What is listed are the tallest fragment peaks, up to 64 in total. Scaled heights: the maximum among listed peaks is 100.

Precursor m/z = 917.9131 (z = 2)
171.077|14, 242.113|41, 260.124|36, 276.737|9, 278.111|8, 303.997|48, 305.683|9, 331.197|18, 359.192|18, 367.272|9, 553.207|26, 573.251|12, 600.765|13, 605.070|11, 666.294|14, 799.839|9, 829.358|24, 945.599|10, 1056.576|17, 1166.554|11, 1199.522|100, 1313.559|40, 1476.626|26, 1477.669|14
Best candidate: TSAVYNPC[Carbamidomethyl]IYIC[Carbamidomethyl]MN[Deamidated]K
Match confidence: highly likely, 95%
Intensity explained: 68% | Protein: Rhodopsin (rho, P35359) | Location: 297-311 | Measured neutral mass: 1833.812 Da
What each peak is: 553.207 is y4; 666.294 is y5; 829.358 is y6; 1199.522 is y9; 1313.559 is y10; 1476.626 is y11; 260.124 is b3; 359.192 is b4; 171.077 is b2-H2O; 242.113 is b3-H2O; 331.197 is a4; 278.111 is int YN

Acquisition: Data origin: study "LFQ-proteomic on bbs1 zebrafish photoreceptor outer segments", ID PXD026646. The sample under study is from Danio rerio. Cleaved with trypsin. These are HCD spectra acquired on Q Exactive HF.